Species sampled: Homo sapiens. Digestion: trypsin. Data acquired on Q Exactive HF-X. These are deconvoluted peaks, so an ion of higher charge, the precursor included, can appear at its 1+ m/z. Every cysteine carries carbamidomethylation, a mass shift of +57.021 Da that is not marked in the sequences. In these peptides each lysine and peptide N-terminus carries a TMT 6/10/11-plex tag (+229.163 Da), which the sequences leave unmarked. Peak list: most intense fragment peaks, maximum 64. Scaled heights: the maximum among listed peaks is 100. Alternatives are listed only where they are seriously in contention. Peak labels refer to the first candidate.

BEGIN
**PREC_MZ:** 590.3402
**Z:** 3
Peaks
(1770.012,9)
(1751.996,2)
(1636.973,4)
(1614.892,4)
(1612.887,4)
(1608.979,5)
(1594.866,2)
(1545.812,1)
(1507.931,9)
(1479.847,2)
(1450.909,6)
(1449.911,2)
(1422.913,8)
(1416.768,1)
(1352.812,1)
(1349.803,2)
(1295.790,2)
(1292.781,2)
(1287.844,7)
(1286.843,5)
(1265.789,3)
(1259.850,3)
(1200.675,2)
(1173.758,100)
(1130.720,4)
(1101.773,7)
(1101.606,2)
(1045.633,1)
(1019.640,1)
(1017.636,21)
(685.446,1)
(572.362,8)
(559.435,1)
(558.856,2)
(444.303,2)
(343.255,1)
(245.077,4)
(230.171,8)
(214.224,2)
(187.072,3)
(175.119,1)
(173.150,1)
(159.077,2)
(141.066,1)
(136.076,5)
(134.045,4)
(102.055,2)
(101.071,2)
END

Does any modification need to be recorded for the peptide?
No, none to report.

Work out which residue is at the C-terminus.
Residue: aspartate (D).

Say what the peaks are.
1173.758 → b4
230.171 → intact tag
1287.844 → b5 isotope
136.076 → immonium Y
1286.843 → b5
245.077 → y2-H2O
134.045 → y1
187.072 → internal-GE
102.055 → immonium E
159.077 → internal-GE-CO
1449.911 → b6
559.435 → a1

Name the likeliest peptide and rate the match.
* KKNDIYGED	95%

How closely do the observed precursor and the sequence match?
m/z (calc) = 590.3398; error = +0.7 ppm.

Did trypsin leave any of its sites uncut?
2; cleavage was missed after K1 and K2.